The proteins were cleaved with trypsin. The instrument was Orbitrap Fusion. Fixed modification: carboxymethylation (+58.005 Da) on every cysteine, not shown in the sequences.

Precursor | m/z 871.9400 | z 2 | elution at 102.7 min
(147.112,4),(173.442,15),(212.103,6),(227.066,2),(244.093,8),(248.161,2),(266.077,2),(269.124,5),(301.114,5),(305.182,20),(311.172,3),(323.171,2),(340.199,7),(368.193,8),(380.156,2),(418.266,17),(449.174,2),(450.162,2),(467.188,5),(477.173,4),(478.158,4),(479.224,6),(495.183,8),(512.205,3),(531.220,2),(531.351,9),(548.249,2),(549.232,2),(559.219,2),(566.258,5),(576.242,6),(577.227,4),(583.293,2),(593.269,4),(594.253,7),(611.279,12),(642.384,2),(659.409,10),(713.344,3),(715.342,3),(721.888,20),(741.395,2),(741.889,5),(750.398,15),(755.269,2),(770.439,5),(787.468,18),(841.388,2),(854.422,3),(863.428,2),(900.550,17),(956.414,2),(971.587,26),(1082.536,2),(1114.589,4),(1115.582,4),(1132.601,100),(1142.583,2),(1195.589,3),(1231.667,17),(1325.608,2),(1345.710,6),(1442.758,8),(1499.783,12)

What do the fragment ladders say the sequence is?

Precursor m/z 871.9400, charge 2+, neutral mass 1741.865 Da.

y series read C-terminus first; origin at water plus a proton (19.018):
y1 147.112: +128.094 = K
y2 248.161: +101.049 = T
y3 305.182: +57.021 = G
y4 418.266: +113.084 = L/I
y5 531.351: +113.085 = L/I
y6 659.409: +128.058 = Q
y7 787.468: +128.059 = Q
y8 900.550: +113.082 = L/I
y9 971.587: +71.037 = A
y10 1132.601: +161.014 = C(+58.01)
y11 1231.667: +99.066 = V
y12 1345.710: +114.043 = N
y13 1442.758: +97.048 = P
y14 1499.783: +57.025 = G
From the final y ion to the whole peptide (MH+): 243.09 = possibly D + Q, or E + N, or G + W

b ladder from the N-terminus, baseline proton = 1.007:
b2 244.093: +243.086 = possibly D + Q, or E + N, or G + W
b3 301.114: +57.021 = G
b5 512.205: +211.091 = possibly N + P
b6 611.279: +99.074 = V
b? 956.414: +345.135 = a gap, left open
b? 1325.608: +369.194 = a gap, left open

Reading, N- to C-terminus: {243.086}GPNVCALQQLLGTK (unresolved stretches are given as masses). L = Leu or Ile.

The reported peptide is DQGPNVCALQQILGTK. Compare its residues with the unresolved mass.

DQ accounts for the 243.086 gap (calc. 243.086).
The whole peptide comes to 1741.867 Da, against 1741.865 measured.

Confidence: 99%
Peak assignments: 147.112 -> y1, 212.103 -> int PN, 227.066 -> b2-NH3, 244.093 -> b2, 248.161 -> y2, 269.124 -> int GPN, 301.114 -> b3, 305.182 -> y3, 311.172 -> int PNV, 368.193 -> int GPNV, 380.156 -> b4-H2O, 418.266 -> y4, 495.183 -> b5-NH3, 512.205 -> b5, 531.351 -> y5, 593.269 -> b6-H2O, 594.253 -> b6-NH3, 611.279 -> b6, 642.384 -> y6-NH3, 659.409 -> y6, 721.888 -> y13^2, 741.395 -> y14-H2O^2, 741.889 -> y14-NH3^2, 750.398 -> y14^2, 755.269 -> b7-NH3, 770.439 -> y7-NH3, 787.468 -> y7, 863.428 -> precursor-NH3^2, 900.550 -> y8, 956.414 -> b9, 971.587 -> y9, 1114.589 -> y10-H2O, 1115.582 -> y10-NH3, 1132.601 -> y10, 1231.667 -> y11, 1325.608 -> b12, 1345.710 -> y12, 1442.758 -> y13, 1499.783 -> y14